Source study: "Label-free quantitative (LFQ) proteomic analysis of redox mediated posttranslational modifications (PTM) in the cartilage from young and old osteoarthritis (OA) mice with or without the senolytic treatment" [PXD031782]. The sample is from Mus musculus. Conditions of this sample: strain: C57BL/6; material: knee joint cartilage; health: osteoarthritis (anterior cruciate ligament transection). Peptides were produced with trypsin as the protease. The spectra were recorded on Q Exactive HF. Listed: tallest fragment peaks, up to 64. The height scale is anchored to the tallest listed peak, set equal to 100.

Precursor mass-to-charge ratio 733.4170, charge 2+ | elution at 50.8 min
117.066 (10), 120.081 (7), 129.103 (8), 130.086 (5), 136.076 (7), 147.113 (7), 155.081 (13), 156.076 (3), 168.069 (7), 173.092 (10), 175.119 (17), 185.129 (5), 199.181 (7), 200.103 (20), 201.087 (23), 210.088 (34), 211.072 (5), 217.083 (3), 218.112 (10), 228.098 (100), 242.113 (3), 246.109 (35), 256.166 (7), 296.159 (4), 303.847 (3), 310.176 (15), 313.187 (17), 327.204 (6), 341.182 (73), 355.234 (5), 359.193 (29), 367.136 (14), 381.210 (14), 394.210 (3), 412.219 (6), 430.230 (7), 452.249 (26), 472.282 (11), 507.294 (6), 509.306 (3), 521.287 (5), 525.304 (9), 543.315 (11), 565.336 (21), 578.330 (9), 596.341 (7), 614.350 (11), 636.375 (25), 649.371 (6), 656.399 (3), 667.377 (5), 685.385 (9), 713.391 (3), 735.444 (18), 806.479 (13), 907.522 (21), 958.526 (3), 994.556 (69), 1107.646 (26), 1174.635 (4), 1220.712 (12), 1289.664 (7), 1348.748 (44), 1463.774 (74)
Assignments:
147.113,y1
310.176,y2
381.210,y3
452.249,y4
565.336,y5
636.375,y6
735.444,y7
806.479,y8
907.522,y9
994.556,y10
1107.646,y11
1220.712,y12
246.109,b2
359.193,b3
472.282,b4
129.103,y1-H2O
130.086,y1-NH3
228.098,b2-H2O
341.182,b3-H2O
713.391,b7-H2O
117.066,a1
218.112,a2
155.081,internal TA-H2O
173.092,internal TA
185.129,internal AL
256.166,internal ALA
327.204,internal ALAA
355.234,internal AVAL
136.076,imm(Y)
Putative peptide: [Carbamidomethyl]-STLISTAVALAAYK, probability 65%
Observed mass: 1464.819 Da